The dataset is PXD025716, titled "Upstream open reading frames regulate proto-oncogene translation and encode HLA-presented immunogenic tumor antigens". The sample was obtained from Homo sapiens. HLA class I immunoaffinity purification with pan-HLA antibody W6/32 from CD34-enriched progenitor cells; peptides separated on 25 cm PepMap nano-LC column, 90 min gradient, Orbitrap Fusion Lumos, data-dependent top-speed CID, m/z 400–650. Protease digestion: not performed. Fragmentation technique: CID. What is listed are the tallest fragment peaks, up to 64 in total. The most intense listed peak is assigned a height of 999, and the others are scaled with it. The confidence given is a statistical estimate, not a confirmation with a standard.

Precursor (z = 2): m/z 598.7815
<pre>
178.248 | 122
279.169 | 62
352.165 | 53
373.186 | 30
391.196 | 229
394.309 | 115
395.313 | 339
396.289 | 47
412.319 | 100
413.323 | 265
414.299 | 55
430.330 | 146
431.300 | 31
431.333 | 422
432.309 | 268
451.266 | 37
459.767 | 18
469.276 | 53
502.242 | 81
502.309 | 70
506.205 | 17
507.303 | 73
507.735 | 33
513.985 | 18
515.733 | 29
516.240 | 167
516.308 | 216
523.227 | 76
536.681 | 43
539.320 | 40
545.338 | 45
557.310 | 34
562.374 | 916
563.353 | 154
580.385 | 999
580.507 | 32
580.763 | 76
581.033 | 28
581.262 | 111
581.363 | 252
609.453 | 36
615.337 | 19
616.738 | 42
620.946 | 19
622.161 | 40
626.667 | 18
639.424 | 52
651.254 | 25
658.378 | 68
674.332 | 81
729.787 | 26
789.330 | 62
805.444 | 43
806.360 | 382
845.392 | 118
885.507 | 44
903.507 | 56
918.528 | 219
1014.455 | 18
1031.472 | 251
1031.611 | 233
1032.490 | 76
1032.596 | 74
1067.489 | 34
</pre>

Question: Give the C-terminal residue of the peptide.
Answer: That is phenylalanine (F).

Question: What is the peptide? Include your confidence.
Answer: QVYPWGNWF - confident

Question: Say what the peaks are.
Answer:
806.36 y6
1031.47 b8
391.20 b3
845.39 b7
674.33 b5
523.23 y4
789.33 y6-NH3
352.17 y2
373.19 b3-H2O
506.21 y4-NH3
Likely co-fragmented peptide: KTLSDIFLLF, charge 2, m/z 598.85; its peaks: y2 279.17, y4 539.32, b6 658.38, b7 805.44, b8 918.53, b9 1031.61